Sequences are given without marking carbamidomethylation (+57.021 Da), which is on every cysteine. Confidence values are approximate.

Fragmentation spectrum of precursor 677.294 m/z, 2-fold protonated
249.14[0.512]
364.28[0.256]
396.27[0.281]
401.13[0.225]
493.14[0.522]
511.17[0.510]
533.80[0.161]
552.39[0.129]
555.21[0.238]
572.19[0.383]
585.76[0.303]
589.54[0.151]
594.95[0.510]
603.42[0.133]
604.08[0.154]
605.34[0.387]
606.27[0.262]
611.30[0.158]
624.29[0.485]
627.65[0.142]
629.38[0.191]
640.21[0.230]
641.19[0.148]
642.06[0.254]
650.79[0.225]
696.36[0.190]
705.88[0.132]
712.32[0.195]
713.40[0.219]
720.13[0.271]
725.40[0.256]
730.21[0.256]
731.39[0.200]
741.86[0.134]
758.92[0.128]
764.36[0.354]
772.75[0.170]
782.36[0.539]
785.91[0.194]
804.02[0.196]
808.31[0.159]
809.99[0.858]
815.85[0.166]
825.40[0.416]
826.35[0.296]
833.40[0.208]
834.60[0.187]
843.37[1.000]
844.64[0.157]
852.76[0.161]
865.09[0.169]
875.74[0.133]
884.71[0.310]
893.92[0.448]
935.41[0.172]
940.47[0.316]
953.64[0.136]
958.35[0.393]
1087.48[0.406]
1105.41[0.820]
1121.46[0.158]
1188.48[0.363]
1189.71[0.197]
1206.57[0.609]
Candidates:
1. VDADGNGTIDFTE (prob. 99%)
Elemental formula: C56H84N14O25 | Theoretical neutral mass: 1352.5732 Da | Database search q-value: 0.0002 | Species: Schizosaccharomyces pombe | Precursor neutral mass: 1352.573 Da
Fragment matches:
249.14[0.512] "y2"
364.28[0.256] "?"
396.27[0.281] "y3"
401.13[0.225] "b4"
493.14[0.522] "?"
511.17[0.510] "y4"
533.80[0.161] "?"
552.39[0.129] "?"
555.21[0.238] "b6-NH3"
572.19[0.383] "b6"
585.76[0.303] "?"
589.54[0.151] "?"
594.95[0.510] "?"
603.42[0.133] "?"
604.08[0.154] "?"
605.34[0.387] "?"
606.27[0.262] "?"
611.30[0.158] "b7-H2O"
624.29[0.485] "y5"
627.65[0.142] "?"
629.38[0.191] "b7"
640.21[0.230] "?"
641.19[0.148] "?"
642.06[0.254] "?"
650.79[0.225] "?"
696.36[0.190] "?"
705.88[0.132] "?"
712.32[0.195] "b8-H2O"
713.40[0.219] "?"
720.13[0.271] "?"
725.40[0.256] "y6"
730.21[0.256] "b8"
731.39[0.200] "?"
741.86[0.134] "?"
758.92[0.128] "?"
764.36[0.354] "?"
772.75[0.170] "?"
782.36[0.539] "y7"
785.91[0.194] "?"
804.02[0.196] "?"
808.31[0.159] "?"
809.99[0.858] "?"
815.85[0.166] "?"
825.40[0.416] "b9-H2O"
826.35[0.296] "?"
833.40[0.208] "?"
834.60[0.187] "?"
843.37[1.000] "b9"
844.64[0.157] "?"
852.76[0.161] "?"
865.09[0.169] "?"
875.74[0.133] "?"
884.71[0.310] "?"
893.92[0.448] "?"
935.41[0.172] "y9-H2O"
940.47[0.316] "?"
953.64[0.136] "?"
958.35[0.393] "b10"
1087.48[0.406] "b11-H2O"
1105.41[0.820] "b11"
1121.46[0.158] "y11-H2O"
1188.48[0.363] "b12-H2O"
1189.71[0.197] "?"
1206.57[0.609] "b12"

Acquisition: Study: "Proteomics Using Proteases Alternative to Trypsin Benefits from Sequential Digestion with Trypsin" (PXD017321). Sample origin: Schizosaccharomyces pombe OY26. Conditions of this sample: strain: oy26; material: whole cell lysate; extract: in-gel digest with GluC. The digesting enzyme was Glu-C. Spectra were recorded on LTQ Orbitrap Elite using CID fragmentation. Low-resolution MS/MS; allow 0.5 m/z on fragment masses.